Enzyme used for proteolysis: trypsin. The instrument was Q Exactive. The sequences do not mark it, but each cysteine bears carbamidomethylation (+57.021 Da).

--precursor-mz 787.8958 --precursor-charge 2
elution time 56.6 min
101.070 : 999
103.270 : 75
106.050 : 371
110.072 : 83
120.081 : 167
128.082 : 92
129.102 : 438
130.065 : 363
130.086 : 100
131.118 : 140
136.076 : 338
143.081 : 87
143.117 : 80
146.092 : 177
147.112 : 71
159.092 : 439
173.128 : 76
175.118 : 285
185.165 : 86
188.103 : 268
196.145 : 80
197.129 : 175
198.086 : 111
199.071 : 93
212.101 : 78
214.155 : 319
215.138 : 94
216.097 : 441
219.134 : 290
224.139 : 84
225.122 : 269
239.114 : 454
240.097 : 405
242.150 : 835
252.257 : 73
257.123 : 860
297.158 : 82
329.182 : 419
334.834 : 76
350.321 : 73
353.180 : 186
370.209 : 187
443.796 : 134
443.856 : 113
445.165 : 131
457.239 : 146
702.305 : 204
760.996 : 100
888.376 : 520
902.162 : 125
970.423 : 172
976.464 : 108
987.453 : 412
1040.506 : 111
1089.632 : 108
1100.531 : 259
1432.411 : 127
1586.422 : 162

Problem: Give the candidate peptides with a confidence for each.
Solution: NTNDKEWVLQQLS
Posterior probability: 99%

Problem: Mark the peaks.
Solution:
immonium Q	101.070
b7	888.376
b2	216.097
immonium W	159.092
y3-H2O	329.182
b8	987.453
y1	106.050
y2	219.134
a2	188.103
b9	1100.531
b6	702.305
LQQ internal	370.209
b8-NH3	970.423
y4-H2O	457.239
b4	445.165
b2-H2O	198.086
b2-NH3	199.071

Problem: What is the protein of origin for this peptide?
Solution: PTS system mannitol-specific EIICBA component (mtlA, A0A0B7H307, Treponema phagedenis), residues 599 to 611.

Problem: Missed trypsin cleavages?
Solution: 1: after K5.

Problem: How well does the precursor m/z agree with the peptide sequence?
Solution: Theoretical m/z 787.8941; mass error +2.2 ppm.

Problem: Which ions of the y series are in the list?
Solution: y1 and y2.